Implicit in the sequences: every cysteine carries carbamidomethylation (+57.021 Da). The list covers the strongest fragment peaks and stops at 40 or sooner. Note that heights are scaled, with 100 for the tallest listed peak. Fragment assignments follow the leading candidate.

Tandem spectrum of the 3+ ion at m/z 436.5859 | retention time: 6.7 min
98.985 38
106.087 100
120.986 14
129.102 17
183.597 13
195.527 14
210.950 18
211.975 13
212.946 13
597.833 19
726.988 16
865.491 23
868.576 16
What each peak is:
865.491  y8
597.833  y11^2+
129.102  y1-H2O
Candidate: LSNKPEKGHVAK - low

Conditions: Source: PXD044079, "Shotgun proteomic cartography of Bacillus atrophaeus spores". Sampled organism(s): Bacillus atrophaeus ATCC 9372. The peptides come from proteins digested with trypsin. The instrument in this experiment was Q Exactive HF.